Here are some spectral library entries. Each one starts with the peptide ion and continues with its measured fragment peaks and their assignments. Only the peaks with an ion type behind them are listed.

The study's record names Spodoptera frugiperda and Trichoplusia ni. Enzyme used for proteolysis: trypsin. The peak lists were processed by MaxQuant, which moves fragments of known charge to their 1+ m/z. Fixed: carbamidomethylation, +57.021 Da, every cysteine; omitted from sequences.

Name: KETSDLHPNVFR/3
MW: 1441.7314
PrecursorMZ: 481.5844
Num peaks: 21
175.120 7 y1
240.135 2 b2-H2O
241.117 2 b2-NH3
304.115 2 internal-TSD
308.164 2 y5-NH3²⁺
421.256 2 y3
475.909 5 parent-NH3³⁺
535.296 8 y4
561.251 4 b5
584.306 2 y10-H2O²⁺
632.353 100 y5
646.343 2 a6
674.337 8 b6
769.409 18 y6
811.393 3 b7
882.504 4 y7
1084.553 3 y9
1185.605 12 y10
1296.638 7 y11-H2O
1314.642 14 y11
1442.736 7 parent
Probability correct: 0.99

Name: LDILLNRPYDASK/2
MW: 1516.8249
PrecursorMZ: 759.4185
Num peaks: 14
129.102 13 y1-H2O
130.086 15 y1-NH3
147.113 20 y1
229.118 28 b2
234.146 23 y2
305.184 50 y3
342.203 68 b3
455.290 21 b4
645.361 28 y11²⁺
838.524 19 b7
950.478 44 y8
1063.557 100 y9
1176.639 68 y10
1213.661 89 b10
Probability correct: 0.99

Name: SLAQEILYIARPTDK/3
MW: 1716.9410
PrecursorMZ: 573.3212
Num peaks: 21
147.113 7 y1
173.129 100 a2
200.103 19 internal-AQ
201.123 44 b2
258.108 7 internal-QE
272.164 4 b3
329.146 20 internal-AQE
442.231 14 y4-H2O
460.240 5 y4
482.271 7 y8²⁺
595.354 6 y10²⁺
616.336 4 y5
687.382 20 y6
723.905 5 y12²⁺
800.465 24 y7
963.528 70 y8
1076.611 75 y9
1189.695 13 y10
1318.735 41 y11
1429.775 28 y12-NH3
1517.836 56 y13
Probability correct: 0.99

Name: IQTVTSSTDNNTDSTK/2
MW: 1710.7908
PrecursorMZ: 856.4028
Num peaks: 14
225.123 15 b2-NH3
242.150 58 b2
325.187 50 b3-H2O
335.191 12 y3
343.198 37 b3
665.308 12 y6
779.356 15 y7
894.381 19 y8
995.427 20 y9
1082.460 43 y10
1169.493 91 y11
1270.533 85 y12
1369.602 13 y13
1470.656 100 y14
Probability correct: 0.99

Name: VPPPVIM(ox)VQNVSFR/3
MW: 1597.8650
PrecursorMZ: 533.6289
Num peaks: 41
120.081 4 imm F
158.093 2 y1-NH3
169.134 33 a2
175.119 13 y1
195.113 4 internal-PP
197.129 31 b2
228.134 5 internal-VQ
235.110 2 internal-SF
294.182 12 b3
305.162 4 y2-NH3
322.188 6 y2
366.693 5 y6-H2O²⁺
391.236 14 b4
392.194 4 y3-NH3
407.268 10 internal-PPVI
409.219 47 y3
457.252 2 internal-PVIM(ox)
490.305 27 b5
504.319 27 internal-PPPVI
508.289 26 y4
554.299 18 internal-PPVIM(ox)
575.390 3 a6
603.388 48 b6
605.305 7 y5-NH3
622.332 100 y5
651.354 36 internal-PPPVIM(ox)
722.430 5 a7
733.364 33 y6-NH3
750.405 89 y13²⁺
750.423 22 b7
832.435 7 y7-NH3
849.466 50 y7
932.498 12 y8-CH4SO
996.497 5 y8
1091.587 8 b10
1109.581 6 y9
1241.706 4 y11-CH4SO
1305.708 20 y11
1338.759 55 y12-CH4SO
1385.733 16 y12-NH3
1402.752 67 y12
Probability correct: 0.99